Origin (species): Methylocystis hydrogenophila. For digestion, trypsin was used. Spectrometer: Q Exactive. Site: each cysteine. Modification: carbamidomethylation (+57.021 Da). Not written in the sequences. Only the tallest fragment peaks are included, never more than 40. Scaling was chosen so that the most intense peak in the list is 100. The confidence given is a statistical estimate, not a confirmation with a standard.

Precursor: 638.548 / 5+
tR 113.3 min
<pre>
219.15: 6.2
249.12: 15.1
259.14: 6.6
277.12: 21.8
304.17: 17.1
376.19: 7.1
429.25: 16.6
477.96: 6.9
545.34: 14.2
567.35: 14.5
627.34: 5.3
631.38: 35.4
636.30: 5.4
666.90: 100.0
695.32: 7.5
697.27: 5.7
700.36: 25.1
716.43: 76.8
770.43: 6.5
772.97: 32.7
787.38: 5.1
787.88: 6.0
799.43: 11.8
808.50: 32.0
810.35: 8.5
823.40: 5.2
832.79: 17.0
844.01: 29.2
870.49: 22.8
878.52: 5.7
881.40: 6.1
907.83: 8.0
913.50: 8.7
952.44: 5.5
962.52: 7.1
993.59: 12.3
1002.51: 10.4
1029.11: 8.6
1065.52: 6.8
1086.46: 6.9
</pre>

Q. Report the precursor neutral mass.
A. Using (m/z − 1.00728) × 5, the mass is 3187.704 Da.

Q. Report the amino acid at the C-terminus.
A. Arginine [R].

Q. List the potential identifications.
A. FGVFELGMNHAGEIAALVAQVRPHVAVVTR, probability 99%

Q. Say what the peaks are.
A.
  666.90 y12++
  716.43 y13++
  631.38 y11++
  772.97 y14++
  808.50 y15++
  844.01 y16++
  870.49 y25+++
  277.12 internal-FE
  304.17 b3
  832.79 y24+++
  249.12 internal-FE-CO
  567.35 y10++
  545.34 y5
  993.59 y19++
  913.50 y26+++
  1029.11 y20++
  695.32 b13++
  376.19 internal-VFE
  962.52 y27+++
  477.96 y13+++
  259.14 y2-NH3
  787.88 b15++ iso1
  878.52 y8
  787.38 b15++

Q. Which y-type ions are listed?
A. y5, y8, y10, y11, y12, y13, y14, y15, y16, y19, y20, y24, y25, y26 and y27.

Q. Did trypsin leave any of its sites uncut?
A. Zero.

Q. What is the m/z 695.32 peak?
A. The ion at m/z 695.32 is b13++, corresponding to the first 13 residues (FGVFELGMNHAGE), charge 2+.

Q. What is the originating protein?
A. UDP-N-acetylmuramoyl-tripeptide--D-alanyl-D-alanine ligase (murF, A0A3G8M6W2, Methylocystis rosea), residues 162 to 191.